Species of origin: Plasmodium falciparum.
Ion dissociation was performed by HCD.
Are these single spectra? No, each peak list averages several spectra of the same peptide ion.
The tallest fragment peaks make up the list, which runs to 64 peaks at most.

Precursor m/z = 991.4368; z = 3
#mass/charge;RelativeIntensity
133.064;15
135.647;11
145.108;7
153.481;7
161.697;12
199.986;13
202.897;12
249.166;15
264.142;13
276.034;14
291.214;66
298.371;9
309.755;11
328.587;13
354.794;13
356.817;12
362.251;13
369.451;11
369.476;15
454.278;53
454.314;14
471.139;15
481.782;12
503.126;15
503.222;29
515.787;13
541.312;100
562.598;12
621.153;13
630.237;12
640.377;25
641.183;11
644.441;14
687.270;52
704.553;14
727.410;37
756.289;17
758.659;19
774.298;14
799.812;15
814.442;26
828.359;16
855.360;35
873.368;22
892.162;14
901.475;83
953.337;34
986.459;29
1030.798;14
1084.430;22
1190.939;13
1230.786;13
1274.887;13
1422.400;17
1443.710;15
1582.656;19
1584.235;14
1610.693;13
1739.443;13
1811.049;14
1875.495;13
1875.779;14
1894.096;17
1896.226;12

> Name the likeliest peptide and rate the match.
(itraq4)-NEDS(ph)DSVILC(cam)NEDENISSSVSYK(itraq4) (85%) or (itraq4)-NEDSDS(ph)VILC(cam)NEDENISSSVSYK(itraq4) (10%)
Too few site-determining ions to place the modification firmly.

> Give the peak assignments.
145.108: whole tag | 291.214: y1 | 454.278: y2 | 503.222: b3 | 541.312: y3 | 640.377: y4 | 687.270: b5-H3PO4 | 727.410: y5 | 774.298: b6-H3PO4 | 814.442: y6 | 873.368: b7-H3PO4 | 901.475: y7 | 953.337: b7-H2O | 986.459: b8-H3PO4 | 1084.430: b8

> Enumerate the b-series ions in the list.
b3 and b8.

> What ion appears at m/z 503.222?
The signal at m/z 503.222 corresponds to b3, namely the first 3 residues (NED), charge 1+.

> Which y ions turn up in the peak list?
y1, y2, y3, y4, y5, y6 and y7.